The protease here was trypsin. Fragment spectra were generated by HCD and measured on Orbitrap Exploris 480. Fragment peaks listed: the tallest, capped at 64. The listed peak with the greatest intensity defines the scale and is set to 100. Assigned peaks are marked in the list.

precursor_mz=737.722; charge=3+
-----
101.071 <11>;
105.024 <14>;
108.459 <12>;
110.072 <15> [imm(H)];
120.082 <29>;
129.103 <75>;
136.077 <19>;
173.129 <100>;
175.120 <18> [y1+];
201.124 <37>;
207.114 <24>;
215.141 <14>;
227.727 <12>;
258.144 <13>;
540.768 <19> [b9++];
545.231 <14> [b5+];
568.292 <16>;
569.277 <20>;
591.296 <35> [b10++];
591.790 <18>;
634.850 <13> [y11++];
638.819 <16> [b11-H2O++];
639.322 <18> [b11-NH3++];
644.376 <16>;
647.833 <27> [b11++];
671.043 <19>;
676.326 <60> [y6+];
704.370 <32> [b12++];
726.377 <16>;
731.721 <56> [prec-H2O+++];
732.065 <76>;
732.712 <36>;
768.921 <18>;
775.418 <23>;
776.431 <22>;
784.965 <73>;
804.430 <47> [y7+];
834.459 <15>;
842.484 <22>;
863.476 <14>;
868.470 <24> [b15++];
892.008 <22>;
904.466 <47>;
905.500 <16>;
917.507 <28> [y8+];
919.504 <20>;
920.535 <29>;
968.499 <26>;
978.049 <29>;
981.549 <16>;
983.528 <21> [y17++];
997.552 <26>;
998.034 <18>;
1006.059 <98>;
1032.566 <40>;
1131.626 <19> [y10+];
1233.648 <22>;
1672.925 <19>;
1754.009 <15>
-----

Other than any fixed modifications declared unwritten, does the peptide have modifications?
No modification to report.

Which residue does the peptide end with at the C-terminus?
Residue: arginine (R).

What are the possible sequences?
MNLADRIEHTLLKAEATER (highly likely)

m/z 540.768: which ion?
m/z 540.768 is assigned as b9++, that is, the first 9 residues (MNLADRIEH), charge 2+.

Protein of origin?
Deoxyribose-phosphate aldolase (deoC, A0A8S0Y0U5), residues 1 to 19.

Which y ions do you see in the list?
y1, y6, y7, y8, y10, y11 and y17.